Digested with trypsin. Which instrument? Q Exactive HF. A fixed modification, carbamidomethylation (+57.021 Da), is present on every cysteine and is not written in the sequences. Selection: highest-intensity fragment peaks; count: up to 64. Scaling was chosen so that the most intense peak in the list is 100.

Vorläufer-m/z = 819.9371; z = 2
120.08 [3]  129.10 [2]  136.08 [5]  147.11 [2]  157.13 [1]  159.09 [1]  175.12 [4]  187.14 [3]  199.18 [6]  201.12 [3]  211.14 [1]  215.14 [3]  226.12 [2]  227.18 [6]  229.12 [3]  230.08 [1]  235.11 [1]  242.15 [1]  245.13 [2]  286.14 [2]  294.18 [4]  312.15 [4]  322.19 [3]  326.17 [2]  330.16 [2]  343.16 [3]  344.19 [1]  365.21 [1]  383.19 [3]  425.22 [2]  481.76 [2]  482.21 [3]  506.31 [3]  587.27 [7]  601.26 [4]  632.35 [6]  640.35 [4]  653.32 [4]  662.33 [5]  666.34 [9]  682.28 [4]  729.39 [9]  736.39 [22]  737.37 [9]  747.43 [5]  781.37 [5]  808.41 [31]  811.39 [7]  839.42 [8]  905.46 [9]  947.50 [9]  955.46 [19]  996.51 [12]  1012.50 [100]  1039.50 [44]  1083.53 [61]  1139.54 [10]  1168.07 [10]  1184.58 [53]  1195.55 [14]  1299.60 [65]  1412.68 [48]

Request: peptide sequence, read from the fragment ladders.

The neutral mass calculated from the precursor m/z 819.9371 and charge 2+ is 1637.860 Da.

y ladder from the C-terminus, baseline water + proton = 19.018:
y1 175.12: +156.10 = R
y2 322.19: +147.07 = F
y4 506.31: +184.12 = possibly A + L/I
y5 666.34: +160.03 = C(+57.02)
y6 737.37: +71.03 = A
y7 808.41: +71.04 = A
y8 955.46: +147.05 = F
y9 1012.50: +57.04 = G
y10 1083.53: +71.03 = A
y11 1184.58: +101.05 = T
y12 1299.60: +115.02 = D
y13 1412.68: +113.08 = L/I
Between the last y ion and the whole peptide (MH+): 226.19 = tentatively L/I + L/I

So far the sequence reads [226.19 Da]LDTAGFAAC[184.12 Da]FR, with masses in place of the unread parts. Leu and Ile weigh the same, so both are written L.

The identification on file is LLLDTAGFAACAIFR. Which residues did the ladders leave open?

226.19: LL, 226.168 by calculation
184.12: AI, 184.121 by calculation
Whole peptide: calculated 1637.860 Da, measured 1637.860.

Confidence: firm
Peak assignments:
m/z 120.08: F immonium
m/z 175.12: y1
m/z 199.18: a2
m/z 201.12: internal LD-CO
m/z 227.18: b2
m/z 229.12: internal LD
m/z 312.15: internal LDT-H2O
m/z 322.19: y2
m/z 330.16: internal LDT
m/z 506.31: y4
m/z 666.34: y5
m/z 737.37: y6
m/z 808.41: y7
m/z 955.46: y8
m/z 1012.50: y9
m/z 1083.53: y10
m/z 1184.58: y11
m/z 1299.60: y12
m/z 1412.68: y13